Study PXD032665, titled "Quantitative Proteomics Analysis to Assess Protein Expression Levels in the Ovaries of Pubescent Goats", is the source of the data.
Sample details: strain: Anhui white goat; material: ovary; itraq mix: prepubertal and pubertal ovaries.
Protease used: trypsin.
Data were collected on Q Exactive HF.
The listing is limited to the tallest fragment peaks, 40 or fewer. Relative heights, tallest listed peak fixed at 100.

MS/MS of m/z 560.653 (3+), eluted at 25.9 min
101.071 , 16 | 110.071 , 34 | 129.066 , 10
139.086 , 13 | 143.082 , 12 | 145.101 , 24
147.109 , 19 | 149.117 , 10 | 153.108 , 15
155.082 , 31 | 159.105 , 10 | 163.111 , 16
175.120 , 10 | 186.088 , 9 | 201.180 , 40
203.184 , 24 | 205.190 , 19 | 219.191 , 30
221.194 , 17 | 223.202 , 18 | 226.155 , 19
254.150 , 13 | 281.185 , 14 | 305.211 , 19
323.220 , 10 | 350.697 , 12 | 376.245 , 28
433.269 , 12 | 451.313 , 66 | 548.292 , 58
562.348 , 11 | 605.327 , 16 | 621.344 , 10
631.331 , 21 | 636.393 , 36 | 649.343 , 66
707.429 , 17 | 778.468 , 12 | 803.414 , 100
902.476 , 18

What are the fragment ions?
  451.313 y1+ +K(+304.21)
  636.393 y3+ +GQ
  707.429 y4+ +A
  778.468 y5+ +A
  376.245 b1+ +(+304.21)-A
  433.269 b2+ +G
  548.292 b3+ +D
  649.343 b4+ +T
  803.414 b6+ +PG
  902.476 b7+ +V
  562.348 y2-NH3+
  631.331 b4-H2O+
  621.344 a4+
  129.066 internal AG
  143.082 internal AA
  155.082 internal PG
  254.150 internal PGV
  101.071 imm Q
  305.211 cleaved tag

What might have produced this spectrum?
(+304.21)-AGDTPGVAAGQK(+304.21) (0.99)

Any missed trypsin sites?
Missed sites: 0.

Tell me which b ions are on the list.
b1, b2, b3, b4, b6 and b7.

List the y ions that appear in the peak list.
y1, y3, y4 and y5.